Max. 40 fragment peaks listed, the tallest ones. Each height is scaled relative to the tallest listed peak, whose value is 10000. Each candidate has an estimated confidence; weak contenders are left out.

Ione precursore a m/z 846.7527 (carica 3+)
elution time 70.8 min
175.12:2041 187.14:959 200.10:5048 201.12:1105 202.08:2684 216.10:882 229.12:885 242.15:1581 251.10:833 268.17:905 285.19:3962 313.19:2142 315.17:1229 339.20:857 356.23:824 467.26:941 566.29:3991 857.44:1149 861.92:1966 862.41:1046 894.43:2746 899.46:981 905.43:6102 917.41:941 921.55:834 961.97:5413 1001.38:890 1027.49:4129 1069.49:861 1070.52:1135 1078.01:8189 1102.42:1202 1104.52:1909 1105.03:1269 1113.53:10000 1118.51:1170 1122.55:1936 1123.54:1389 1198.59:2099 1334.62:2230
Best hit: AAGLATMISTMRPDIDNVDEYVR
Posterior probability: 0.99
Not ruled out: none close
Modifications: none
Molecular formula: C107H176N30O37S2
Precursor mass error: +4.3 ppm
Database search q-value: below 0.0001
Precursor neutral mass: 2537.236 Da
Residues the ladder does not order: S9-R12, P13-D14, I15-D16, N17-D19, E20-V22
Ions assigned: 1113.53 is y19++; 1078.01 is y18++; 905.43 is y15++; 961.97 is y16++; 200.10 is b3; 1027.49 is y17++; 566.29 is y4; 285.19 is a4; 894.43 is y7; 1334.62 is y11; 313.19 is b4; 1198.59 is y21++; 175.12 is y1; 1122.55 is y9; 242.15 is internal AGL; 201.12 is internal IS; 467.26 is b6-H2O; 229.12 is internal DI; 1069.49 is y18-NH3++

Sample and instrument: The sample was digested using trypsin. The data were collected using HCD fragmentation.